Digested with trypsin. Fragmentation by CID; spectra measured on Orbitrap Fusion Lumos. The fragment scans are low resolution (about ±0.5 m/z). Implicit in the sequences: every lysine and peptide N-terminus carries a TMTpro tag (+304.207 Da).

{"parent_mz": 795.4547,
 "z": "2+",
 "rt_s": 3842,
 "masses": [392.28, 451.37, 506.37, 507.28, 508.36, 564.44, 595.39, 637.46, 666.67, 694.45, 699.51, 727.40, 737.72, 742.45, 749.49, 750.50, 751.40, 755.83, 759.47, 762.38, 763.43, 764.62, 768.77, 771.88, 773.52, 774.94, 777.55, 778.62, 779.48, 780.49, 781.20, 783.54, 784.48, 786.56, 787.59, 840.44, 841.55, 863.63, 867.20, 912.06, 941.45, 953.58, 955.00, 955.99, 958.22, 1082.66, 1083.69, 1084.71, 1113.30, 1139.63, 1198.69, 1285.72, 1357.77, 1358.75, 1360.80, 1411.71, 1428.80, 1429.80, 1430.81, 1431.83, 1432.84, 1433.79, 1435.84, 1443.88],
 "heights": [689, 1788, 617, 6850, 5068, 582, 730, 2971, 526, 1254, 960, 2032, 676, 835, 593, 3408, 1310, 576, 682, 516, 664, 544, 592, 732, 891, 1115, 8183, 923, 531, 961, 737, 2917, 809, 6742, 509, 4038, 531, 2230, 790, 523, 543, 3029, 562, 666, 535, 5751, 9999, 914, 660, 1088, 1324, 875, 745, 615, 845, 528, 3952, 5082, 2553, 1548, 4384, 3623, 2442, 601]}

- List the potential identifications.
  {"SDGYILEGK": "99%"}

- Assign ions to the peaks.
  392.28 -> b1 | 451.37 -> y1 | 507.28 -> b2 | 564.44 -> b3 | 637.46 -> y3 | 727.40 -> b4 | 750.50 -> y4 | 751.40 -> y4 M+1 | 786.56 -> p-H2O^2 | 840.44 -> b5 | 841.55 -> b5 M+1 | 863.63 -> y5 | 953.58 -> b6 | 1082.66 -> b7 | 1083.69 -> y7 | 1084.71 -> y7 M+1 | 1139.63 -> b8 | 1198.69 -> y8

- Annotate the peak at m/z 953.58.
  m/z 953.58 is b6: the first 6 residues (SDGYIL), charge 1+.